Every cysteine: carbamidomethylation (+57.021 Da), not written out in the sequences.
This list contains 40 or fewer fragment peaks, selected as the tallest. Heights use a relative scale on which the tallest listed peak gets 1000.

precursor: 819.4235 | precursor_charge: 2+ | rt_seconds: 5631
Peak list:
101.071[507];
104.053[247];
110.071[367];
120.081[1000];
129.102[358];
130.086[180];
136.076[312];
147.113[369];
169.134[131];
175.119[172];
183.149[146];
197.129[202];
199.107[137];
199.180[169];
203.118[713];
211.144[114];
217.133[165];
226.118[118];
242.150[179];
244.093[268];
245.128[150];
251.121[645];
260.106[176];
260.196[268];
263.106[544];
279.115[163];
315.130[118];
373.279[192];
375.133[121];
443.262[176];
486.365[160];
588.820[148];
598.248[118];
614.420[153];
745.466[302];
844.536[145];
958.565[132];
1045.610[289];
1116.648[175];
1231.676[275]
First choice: FMQDASNVMQLLLK
Match confidence: 99%
PTMs: none
Molecular formula: C72H120N18O21S2
Theoretical neutral mass: 1636.8317 Da
Error: +0.5 ppm
Intensity explained: 62%
Backbone bonds with an ion: 12 of 13
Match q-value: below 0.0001
Organism: Homo sapiens
Precursor neutral mass: 1636.832 Da
Matched peaks:
| m/z | ion |
|---|---|
| 101.071 | Imm-Q |
| 104.053 | Imm-M |
| 120.081 | Imm-F |
| 129.102 | y1-H2O |
| 130.086 | y1-NH3 |
| 147.113 | y1 |
| 242.150 | internal QL |
| 244.093 | internal QD |
| 251.121 | a2 |
| 260.106 | internal MQ |
| 260.196 | y2 |
| 279.115 | b2 |
| 315.130 | internal QDA |
| 373.279 | y3 |
| 375.133 | internal MQD |
| 486.365 | y4 |
| 614.420 | y5 |
| 745.466 | y6 |
| 844.536 | y7 |
| 958.565 | y8 |
| 1045.610 | y9 |
| 1116.648 | y10 |
| 1231.676 | y11 |

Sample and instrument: The specimen is from Homo sapiens. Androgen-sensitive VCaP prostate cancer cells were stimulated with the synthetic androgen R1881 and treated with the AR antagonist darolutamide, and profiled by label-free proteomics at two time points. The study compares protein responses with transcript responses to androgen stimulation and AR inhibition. VCaP cells lysed in 5% SDS, trypsin digestion (S-trap), high-pH reverse phase fractionation into 6 fractions, 2 h nanoLC-MS/MS on Q Exactive Plus, label-free quantification with MaxQuant. Recorded for this sample: strain: VCaP; material: prostate cancer cell line. The digestion used trypsin. These are HCD spectra acquired on Q Exactive Plus.